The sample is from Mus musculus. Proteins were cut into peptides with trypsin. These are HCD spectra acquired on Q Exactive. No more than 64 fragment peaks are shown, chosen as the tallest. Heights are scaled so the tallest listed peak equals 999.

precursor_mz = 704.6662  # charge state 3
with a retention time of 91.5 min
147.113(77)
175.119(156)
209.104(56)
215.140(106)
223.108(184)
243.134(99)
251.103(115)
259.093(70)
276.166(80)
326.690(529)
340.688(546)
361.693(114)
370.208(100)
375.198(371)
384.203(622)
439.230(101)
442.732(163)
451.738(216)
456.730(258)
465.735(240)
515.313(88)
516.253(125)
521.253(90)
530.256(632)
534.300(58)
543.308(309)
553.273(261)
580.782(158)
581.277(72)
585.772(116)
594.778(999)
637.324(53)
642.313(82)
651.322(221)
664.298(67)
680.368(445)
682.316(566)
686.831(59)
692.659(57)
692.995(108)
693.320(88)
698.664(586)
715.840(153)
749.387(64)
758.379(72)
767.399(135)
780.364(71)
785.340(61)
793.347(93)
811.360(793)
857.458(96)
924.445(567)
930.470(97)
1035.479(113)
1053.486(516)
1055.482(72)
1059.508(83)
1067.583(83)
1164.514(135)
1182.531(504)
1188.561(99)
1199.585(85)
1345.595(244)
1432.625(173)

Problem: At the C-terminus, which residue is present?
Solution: Residue: arginine (R).

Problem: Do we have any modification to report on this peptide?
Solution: No, none to report.

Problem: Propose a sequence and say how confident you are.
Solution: GMRVVHSYEELEENYTR
Match confidence: 0.99

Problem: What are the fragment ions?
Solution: 175.119 [y_1]; 276.166 [y_2]; 439.230 [y_3]; 553.273 [y_4]; 682.316 [y_5]; 811.360 [y_6]; 924.445 [y_7]; 1053.486 [y_8]; 1182.531 [y_9]; 1345.595 [y_10]; 1432.625 [y_11]; 785.340 [y_12++]; 543.308 [b_5]; 680.368 [b_6]; 340.688 [b_6++]; 767.399 [b_7]; 384.203 [b_7++]; 930.470 [b_8]; 465.735 [b_8++]; 1059.508 [b_9]; 530.256 [b_9++]; 594.778 [b_10++]; 651.322 [b_11++]; 715.840 [b_12++]; 780.364 [b_13++]; 793.347 [y_6-H2O]; 1035.479 [y_8-H2O]; 1164.514 [y_9-H2O]; 749.387 [b_7-H2O]; 375.198 [b_7-H2O++]; 456.730 [b_8-H2O++]; 521.253 [b_9-H2O++]; 585.772 [b_10-H2O++]; 642.313 [b_11-H2O++]; 515.313 [a_5]; 698.664 [prec-H2O+++]; 215.140 [int EL-CO]; 223.108 [int SY-CO]; 243.134 [int EL]; 251.103 [int SY]; 259.093 [int EE]

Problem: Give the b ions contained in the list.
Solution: b5, b6, b7, b8, b9, b10, b11, b12 and b13.

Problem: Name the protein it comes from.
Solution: Pyruvate carboxylase, mitochondrial (Pc, Q05920), residues 203 to 219 (not unique: other genes encoding it, 1).